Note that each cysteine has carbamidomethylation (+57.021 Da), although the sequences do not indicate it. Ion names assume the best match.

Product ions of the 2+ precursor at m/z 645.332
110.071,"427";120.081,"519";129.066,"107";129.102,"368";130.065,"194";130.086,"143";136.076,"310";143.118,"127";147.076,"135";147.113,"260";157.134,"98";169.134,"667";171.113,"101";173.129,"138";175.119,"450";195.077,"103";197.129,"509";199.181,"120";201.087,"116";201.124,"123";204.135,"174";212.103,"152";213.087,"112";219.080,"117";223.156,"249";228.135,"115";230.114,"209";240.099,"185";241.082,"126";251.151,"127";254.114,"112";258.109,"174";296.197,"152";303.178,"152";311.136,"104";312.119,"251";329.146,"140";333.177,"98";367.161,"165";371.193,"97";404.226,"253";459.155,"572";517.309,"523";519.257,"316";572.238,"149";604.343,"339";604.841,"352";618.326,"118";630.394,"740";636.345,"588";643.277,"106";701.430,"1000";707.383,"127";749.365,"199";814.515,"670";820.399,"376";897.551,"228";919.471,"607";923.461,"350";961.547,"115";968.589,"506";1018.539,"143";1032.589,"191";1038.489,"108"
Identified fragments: 919.471 y8, 820.399 y7, 129.102 y1-18, 519.257 y4, 147.113 y1, 749.365 y6, 204.135 y2, 130.086 y1-17, 1018.539 y9, 147.076 a2, 618.326 y5, 254.114 b3-18, 333.177 y3, 371.193 b4
Peptide matches: {"SSPVVAMVWEGK": 0.99}
Modifications: none
Bond coverage: 9 of 11
Protein: Nucleoside diphosphate kinase (ndk, A0A857DFB3)
Position in protein: 67-78
Protein's organism: Dehalobacter restrictus
Measured neutral mass: 1288.649 Da
Cleavage: one end was not made by the enzyme
Stretches of unproven order: S1-P3

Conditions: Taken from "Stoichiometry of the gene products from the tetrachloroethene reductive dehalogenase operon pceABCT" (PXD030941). Biological source: Dehalobacter restrictus. Digestion was done with trypsin. Spectra from Orbitrap Exploris 480, fragmentation method HCD.